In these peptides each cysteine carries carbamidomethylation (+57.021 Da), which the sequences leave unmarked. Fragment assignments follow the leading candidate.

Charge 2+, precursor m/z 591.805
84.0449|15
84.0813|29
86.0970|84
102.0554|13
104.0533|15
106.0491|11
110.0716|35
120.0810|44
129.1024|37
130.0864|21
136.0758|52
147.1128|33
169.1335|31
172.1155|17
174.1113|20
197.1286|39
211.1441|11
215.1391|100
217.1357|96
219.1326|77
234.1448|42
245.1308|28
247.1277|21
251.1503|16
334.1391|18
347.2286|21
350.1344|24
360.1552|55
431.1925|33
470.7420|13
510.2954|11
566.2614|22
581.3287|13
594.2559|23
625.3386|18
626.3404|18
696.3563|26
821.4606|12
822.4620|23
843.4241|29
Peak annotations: 147.1128 -> y1 | 234.1448 -> y2 | 347.2286 -> y3 | 510.2954 -> y4 | 581.3287 -> y5 | 696.3563 -> y6 | 843.4241 -> y7 | 470.7420 -> y8^2+ | 129.1024 -> y1-H2O | 130.0864 -> y1-NH3 | 102.0554 -> a1 | 215.1391 -> a2 | 211.1441 -> int. LP | 334.1391 -> int. FDA | 350.1344 -> int. DAY | 360.1552 -> int. PFD | 431.1925 -> int. PFDA | 594.2559 -> int. PFDAY | 84.0449 -> immonium E-H2O | 84.0813 -> immonium K-NH3 | 86.0970 -> immonium L/I | 120.0810 -> immonium F | 136.0758 -> immonium Y
Candidates:
1. ELPFDAYISK | very strong, 99%
Modifications: none
Monoisotopic mass: 1181.5968 Da
Matched intensity: 60%
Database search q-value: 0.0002
Species: Staphylococcus aureus
Measured neutral mass: 1181.595 Da
Order not fixed by the main ion series: E1-L2

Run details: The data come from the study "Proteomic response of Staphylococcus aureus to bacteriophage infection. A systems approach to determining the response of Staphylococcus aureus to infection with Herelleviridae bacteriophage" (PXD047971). The sample analysed here came from Staphylococcus aureus. Experimental condition: strain: SA191REV (sequence type 239); material: cells; medium: LB. The digesting enzyme was trypsin. Mass spectrometer: Q Exactive HF.